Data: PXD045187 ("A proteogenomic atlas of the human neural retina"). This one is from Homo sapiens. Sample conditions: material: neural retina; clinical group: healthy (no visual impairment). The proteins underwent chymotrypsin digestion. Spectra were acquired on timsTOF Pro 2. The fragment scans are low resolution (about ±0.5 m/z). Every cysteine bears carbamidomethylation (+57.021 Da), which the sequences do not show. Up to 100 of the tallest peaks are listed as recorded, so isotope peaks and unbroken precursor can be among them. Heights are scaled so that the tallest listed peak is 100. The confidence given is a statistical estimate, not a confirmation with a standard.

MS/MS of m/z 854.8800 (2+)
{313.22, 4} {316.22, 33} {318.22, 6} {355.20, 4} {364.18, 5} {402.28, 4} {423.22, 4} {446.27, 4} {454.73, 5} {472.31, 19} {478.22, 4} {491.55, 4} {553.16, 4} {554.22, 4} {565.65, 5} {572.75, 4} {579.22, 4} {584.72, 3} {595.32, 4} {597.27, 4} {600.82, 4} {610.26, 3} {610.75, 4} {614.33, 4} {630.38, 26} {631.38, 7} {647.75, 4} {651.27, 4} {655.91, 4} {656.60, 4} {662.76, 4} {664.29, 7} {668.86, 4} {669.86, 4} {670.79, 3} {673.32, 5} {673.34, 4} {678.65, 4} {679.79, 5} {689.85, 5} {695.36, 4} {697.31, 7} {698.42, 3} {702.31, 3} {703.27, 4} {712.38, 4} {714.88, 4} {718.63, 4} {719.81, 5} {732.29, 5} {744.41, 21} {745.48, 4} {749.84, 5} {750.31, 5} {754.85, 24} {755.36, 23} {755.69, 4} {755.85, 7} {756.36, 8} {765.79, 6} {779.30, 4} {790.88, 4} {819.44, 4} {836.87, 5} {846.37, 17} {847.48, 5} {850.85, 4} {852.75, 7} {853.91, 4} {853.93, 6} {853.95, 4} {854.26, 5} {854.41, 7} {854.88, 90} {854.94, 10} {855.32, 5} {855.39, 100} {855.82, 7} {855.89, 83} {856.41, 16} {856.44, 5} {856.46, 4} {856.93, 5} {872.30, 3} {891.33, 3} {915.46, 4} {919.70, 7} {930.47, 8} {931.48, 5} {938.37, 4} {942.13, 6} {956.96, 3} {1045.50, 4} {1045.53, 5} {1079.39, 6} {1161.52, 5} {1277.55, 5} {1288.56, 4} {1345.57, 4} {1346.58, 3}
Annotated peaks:
316.22 → y3+
630.38 → y6+
754.85 → y13++
744.41 → y7+
472.31 → y4+
846.37 → parent-H2O++
930.47 → y8+
631.38 → y6+ iso1
664.29 → b6+
1079.39 → b9+
364.18 → b3+
1045.53 → y9+
673.32 → y12++
931.48 → y8+ iso1
1345.57 → y12+
779.30 → b7+
1288.56 → y11+
745.48 → y7+ iso1
1346.58 → y12+ iso1
Interpretation: EAYGQDDWNGTRPSL (99%)
Modifications: none; Formula: C73H105N21O27; Calculated monoisotopic mass: 1707.7489 Da; Mass error: -2.0 ppm; Protein match: KH domain-containing, RNA-binding, signal transduction-associated protein 1 (KHDRBS1, Q07666); Stretches of unproven order: E1-A2, Q5-D6, G10-T11, P13-L15